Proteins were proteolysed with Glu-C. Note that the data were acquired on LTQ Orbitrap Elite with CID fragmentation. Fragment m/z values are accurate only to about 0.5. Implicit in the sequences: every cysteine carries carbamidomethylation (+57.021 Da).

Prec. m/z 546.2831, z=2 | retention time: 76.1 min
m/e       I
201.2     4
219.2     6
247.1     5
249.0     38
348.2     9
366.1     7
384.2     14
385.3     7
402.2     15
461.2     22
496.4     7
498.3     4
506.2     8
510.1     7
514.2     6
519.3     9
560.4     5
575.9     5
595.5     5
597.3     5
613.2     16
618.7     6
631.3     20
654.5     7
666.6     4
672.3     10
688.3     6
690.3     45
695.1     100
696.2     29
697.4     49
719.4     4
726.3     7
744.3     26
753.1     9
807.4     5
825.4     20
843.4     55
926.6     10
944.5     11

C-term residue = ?
E, that is, glutamate.

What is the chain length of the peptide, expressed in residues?
Peptide length = 12 residues.

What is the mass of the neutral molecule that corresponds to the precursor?
Computed: 1090.552 Da. Method: (m/z − 1.00728) × 2.

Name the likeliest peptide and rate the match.
1. GGSTVGTALVTE	0.99

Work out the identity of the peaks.
249.0 y2, 348.2 y3, 461.2 y4, 690.3 y7, 402.2 b5, 631.3 b8, 744.3 b9, 843.4 b10, 944.5 b11, 514.2 y5-H2O, 672.3 y7-H2O, 384.2 b5-H2O, 613.2 b8-H2O, 726.3 b9-H2O, 825.4 b10-H2O

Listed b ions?
b5, b8, b9, b10 and b11.

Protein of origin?
Elongation factor Tu, mitochondrial (tuf1, Q9Y700), residues 425 to 436.

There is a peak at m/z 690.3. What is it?
m/z 690.3: y7, the last 7 residues (GTALVTE), charge 1+.